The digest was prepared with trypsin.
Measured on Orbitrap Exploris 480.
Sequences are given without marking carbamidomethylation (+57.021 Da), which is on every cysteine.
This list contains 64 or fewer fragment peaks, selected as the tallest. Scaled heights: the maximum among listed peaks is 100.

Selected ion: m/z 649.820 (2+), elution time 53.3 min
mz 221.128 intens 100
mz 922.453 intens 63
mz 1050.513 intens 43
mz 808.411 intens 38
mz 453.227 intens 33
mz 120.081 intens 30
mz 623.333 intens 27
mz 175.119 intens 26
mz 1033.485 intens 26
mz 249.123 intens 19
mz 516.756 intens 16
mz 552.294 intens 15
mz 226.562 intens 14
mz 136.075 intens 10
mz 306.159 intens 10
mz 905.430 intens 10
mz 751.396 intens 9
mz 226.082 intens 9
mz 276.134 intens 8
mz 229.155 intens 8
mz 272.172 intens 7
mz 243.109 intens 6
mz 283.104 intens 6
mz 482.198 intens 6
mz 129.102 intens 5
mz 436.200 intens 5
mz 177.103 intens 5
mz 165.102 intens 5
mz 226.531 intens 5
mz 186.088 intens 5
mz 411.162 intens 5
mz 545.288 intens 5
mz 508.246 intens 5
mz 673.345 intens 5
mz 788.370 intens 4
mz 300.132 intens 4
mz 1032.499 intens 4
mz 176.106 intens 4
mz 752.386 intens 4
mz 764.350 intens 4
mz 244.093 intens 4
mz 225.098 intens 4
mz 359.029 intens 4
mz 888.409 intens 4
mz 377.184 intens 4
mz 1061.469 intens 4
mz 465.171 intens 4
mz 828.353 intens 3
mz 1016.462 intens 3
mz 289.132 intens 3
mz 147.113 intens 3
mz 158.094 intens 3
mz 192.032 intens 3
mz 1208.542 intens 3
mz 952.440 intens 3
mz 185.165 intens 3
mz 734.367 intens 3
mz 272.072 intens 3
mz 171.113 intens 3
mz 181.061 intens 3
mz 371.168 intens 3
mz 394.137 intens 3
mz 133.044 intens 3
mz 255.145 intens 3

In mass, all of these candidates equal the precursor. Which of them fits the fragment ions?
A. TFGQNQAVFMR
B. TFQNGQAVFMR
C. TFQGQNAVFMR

Chosen: B (TFQNGQAVFMR).

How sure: confident
Labelled peaks:
ion	m/z
a2	221.128
y8	922.453
y9	1050.513
y7	808.411
y3	453.227
F immonium	120.081
y5	623.333
y1	175.119
y9-NH3	1033.485
b2	249.123
y4	552.294
y2	306.159
y8-NH3	905.430
y6	751.396
FQ internal	276.134
QN internal	243.109
y3-NH3	436.200
GQ internal	186.088
QNG internal	300.132
b3	377.184
y2-NH3	289.132
y1-NH3	158.094
y6-NH3	734.367
AV internal	171.113
NGQA internal	371.168